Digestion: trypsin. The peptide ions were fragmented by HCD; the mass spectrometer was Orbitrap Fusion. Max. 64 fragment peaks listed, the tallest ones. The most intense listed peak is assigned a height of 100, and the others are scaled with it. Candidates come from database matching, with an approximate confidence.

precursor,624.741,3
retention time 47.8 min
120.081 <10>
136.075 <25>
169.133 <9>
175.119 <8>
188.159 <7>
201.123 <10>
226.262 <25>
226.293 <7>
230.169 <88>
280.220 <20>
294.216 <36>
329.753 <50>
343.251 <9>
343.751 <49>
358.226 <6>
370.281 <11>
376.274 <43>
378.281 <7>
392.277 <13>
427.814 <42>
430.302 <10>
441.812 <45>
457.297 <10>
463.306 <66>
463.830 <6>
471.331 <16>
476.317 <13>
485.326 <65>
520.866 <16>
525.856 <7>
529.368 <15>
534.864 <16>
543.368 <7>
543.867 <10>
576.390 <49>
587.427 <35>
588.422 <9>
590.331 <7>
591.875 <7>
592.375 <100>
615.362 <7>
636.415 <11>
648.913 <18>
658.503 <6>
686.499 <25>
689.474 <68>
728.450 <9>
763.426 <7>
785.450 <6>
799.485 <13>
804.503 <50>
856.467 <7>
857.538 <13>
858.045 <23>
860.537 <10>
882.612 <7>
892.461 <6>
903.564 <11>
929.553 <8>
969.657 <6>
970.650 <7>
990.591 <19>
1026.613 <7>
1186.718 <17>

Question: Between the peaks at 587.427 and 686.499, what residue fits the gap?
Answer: Observed difference: 99.072. Matching residue: valine (V). Residue mass: 99.068.

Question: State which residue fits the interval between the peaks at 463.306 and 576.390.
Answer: Observed 113.084, residue mass 113.084, matched to leucine or isoleucine (L/I).

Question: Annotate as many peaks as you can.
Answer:
mz,ion
376.27,y1 +K(+229.16)
463.31,y2 +S
576.39,y3 +L
689.47,y4 +L
804.50,y5 +N(+0.98)
903.56,y6 +V
990.59,y7 +S
1186.72,y9 +PV
587.43,b1 +(+229.16)-K(+229.16)
294.22,b1(2+)
686.50,b2 +V
343.75,b2(2+)
392.28,b3(2+) +P
882.61,b4 +V
441.81,b4(2+)
969.66,b5 +S
485.33,b5(2+)
534.86,b6(2+) +V
592.38,b7(2+) +N(+0.98)
648.91,b8(2+) +L
476.32,b5-18(2+)
525.86,b6-18(2+)
658.50,a2
201.12,internal LS
230.17,whole tag

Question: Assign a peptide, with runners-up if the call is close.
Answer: (+229.16)-K(+229.16)VPVSVN(+0.98)LLSK(+229.16) - 0.99

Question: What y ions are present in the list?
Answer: y1, y2, y3, y4, y5, y6, y7 and y9.

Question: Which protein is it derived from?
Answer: Ribosomal L1 domain-containing protein 1 (RSL1D1, O76021), residues 178 to 188.